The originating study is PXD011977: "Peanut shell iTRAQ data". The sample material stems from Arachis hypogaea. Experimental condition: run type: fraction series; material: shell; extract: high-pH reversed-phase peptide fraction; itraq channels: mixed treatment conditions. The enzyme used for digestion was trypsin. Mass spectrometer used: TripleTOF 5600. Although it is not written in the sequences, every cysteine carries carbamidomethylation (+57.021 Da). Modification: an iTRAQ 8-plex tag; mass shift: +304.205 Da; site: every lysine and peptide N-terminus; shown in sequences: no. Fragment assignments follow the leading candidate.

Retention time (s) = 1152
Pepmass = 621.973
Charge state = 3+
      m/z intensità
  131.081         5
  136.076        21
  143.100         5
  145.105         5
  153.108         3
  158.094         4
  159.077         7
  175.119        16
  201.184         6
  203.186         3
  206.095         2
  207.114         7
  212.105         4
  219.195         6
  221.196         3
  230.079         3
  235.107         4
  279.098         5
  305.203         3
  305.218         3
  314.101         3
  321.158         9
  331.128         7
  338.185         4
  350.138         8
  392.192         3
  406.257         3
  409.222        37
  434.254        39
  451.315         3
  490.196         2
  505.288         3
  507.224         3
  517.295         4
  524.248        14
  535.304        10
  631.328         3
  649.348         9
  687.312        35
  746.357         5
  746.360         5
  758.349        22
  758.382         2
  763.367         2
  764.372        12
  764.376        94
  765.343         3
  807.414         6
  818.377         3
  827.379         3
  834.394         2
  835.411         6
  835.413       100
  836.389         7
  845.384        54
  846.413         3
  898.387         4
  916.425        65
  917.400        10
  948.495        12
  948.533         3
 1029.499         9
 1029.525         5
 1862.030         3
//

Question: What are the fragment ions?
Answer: 175.119 is y1 +R | 338.185 is y2 +Y | 409.222 is y3 +A | 524.248 is y4 +D | 687.312 is y5 +Y | 758.349 is y6 +A | 845.384 is y7 +S | 916.425 is y8 +A | 1029.499 is y9 +I | 434.254 is b1 +E | 535.304 is b2 +T | 649.348 is b3 +N | 764.372 is b4 +D | 835.411 is b5 +A | 948.495 is b6 +I | 158.094 is y1-NH3 | 321.158 is y2-NH3 | 392.192 is y3-NH3 | 507.224 is y4-NH3 | 827.379 is y7-H2O | 517.295 is b2-H2O | 631.328 is b3-H2O | 746.360 is b4-H2O | 818.377 is b5-NH3 | 406.257 is a1 | 807.414 is a5 | 131.081 is internal-AS-CO | 159.077 is internal-AS | 207.114 is internal-AY-CO | 230.079 is internal-ND | 235.107 is internal-AY | 279.098 is internal-YD | 331.128 is internal-TND | 350.138 is internal-AYD | 136.076 is immonium Y

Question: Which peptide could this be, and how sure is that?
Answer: ETNDAIASAYDAYR 0.99

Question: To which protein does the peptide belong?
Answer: Succinate-semialdehyde dehydrogenase (Ahy_A07g035935, A0A445CEU3), residues 102 to 115.

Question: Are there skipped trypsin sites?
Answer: No missed cleavages.